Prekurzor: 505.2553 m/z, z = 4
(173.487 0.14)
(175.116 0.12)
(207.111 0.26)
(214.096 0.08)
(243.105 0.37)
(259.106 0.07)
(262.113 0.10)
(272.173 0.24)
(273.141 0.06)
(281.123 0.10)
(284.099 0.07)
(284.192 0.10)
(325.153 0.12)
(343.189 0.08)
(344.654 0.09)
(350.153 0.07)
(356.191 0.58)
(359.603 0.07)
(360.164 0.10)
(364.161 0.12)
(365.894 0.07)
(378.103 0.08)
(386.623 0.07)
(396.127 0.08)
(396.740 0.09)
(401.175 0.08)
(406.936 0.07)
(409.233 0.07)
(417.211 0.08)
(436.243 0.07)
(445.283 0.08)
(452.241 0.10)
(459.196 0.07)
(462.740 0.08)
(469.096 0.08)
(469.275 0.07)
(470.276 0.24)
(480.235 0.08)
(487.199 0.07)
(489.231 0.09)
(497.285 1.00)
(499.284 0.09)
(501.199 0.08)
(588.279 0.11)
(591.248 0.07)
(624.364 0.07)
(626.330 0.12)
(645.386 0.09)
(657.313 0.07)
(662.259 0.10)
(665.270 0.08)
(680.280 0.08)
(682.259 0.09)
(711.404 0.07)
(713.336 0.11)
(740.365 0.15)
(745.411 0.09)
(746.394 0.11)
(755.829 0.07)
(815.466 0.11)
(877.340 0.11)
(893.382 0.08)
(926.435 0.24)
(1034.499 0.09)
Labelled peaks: 497.285 [y4], 356.191 [b3], 243.105 [b2], 272.173 [y2], 926.435 [y7], 740.365 [y6], 626.330 [y5], 175.116 [y1], 469.275 [b4], 711.404 [b6]
Sequence: NQLLLEFSFWNEPQPR
Confidence: firm, 99%
Also possible: n/a
Modified residues: none
Elemental formula: C94H136N24O26
Error: -6.8 ppm
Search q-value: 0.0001

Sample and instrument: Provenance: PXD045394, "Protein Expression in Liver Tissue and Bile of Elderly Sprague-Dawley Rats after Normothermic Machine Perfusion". This one is from Rattus norvegicus. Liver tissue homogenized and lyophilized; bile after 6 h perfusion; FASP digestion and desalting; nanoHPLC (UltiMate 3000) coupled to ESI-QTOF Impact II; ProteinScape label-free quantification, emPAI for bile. Recorded for this sample: strain: Sprague-Dawley; material: liver tissue. Proteolysis was carried out with trypsin. The instrument in this experiment was impact II.